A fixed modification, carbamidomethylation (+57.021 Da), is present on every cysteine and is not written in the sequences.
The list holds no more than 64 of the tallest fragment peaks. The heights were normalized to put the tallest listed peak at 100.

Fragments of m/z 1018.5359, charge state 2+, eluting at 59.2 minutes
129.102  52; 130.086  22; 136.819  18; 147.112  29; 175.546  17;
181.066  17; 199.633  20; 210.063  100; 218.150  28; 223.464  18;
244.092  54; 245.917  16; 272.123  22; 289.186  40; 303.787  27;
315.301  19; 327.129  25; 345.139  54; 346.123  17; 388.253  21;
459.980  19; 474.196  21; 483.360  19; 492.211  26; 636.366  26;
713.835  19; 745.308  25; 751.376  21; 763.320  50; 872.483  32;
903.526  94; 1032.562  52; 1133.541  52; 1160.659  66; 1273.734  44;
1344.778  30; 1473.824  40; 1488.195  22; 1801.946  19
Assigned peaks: {"147.112": "y1 +K", "218.150": "y2 +A", "289.186": "y3 +A", "388.253": "y4 +V", "636.366": "y6 +TF", "903.526": "y9 +PGI", "1032.562": "y10 +E", "1160.659": "y11 +K", "1273.734": "y12 +I", "1344.778": "y13 +A", "1473.824": "y14 +E", "244.092": "b2 +DQ", "345.139": "b3 +T", "492.211": "b4 +F", "763.320": "b7 +AEA", "1133.541": "b10 +IKE", "751.376": "b14++", "129.102": "y1-H2O", "130.086": "y1-NH3", "327.129": "b3-H2O", "474.196": "b4-H2O", "745.308": "b7-H2O", "272.123": "AEA internal"}
Plausible peptides:
1. DQTFAEAIKEPGITFVAAK (near certain, 99%)
PTMs: none
Elemental formula: C93H146N22O29
Monoisotopic mass: 2035.0626 Da
Intensity explained: 69%
Cleavages seen: 15 of 18
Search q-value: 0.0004

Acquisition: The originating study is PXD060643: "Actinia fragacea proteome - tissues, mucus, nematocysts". This one is from Actinia fragacea. Digested with trypsin. The instrument in this experiment was Q Exactive HF; ions were fragmented by HCD.